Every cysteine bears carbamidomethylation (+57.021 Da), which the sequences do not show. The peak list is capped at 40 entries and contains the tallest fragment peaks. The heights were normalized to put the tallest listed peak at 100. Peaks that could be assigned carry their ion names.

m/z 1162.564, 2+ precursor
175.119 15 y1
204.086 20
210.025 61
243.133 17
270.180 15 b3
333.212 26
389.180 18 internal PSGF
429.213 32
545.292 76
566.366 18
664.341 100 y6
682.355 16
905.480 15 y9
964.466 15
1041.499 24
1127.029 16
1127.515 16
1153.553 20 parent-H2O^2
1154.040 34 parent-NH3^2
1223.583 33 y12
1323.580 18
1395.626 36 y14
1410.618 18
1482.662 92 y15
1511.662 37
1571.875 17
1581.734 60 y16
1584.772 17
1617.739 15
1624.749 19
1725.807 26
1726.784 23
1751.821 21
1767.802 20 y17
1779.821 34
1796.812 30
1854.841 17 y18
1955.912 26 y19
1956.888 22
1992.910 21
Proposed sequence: LVGVTSWVSGN[+0.9840]GCTAGLPSGFTR (confidence 0.95)
PTMs: deamidation on N11 | Theoretical neutral mass: 2323.1267 Da | Cleavages seen: 11 of 22 | Residues whose order the peaks leave open: L1-G3, G10-N11, G12-T14, A15-L17, P18-T22

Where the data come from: Biological source: Drosophila melanogaster. Anti-Myc µMACS immunoprecipitation from whole larval lysate, SDS elution, trypsin digestion, nanoLC-MS/MS on EASY-nLC 1000 with Q Exactive Plus; Mascot/Proline identification, spectral-count quantification with an edgeR negative-binomial test. Sample conditions: material: whole larvae lysate; extract: anti-Myc immunoprecipitation. The proteins had been digested by trypsin.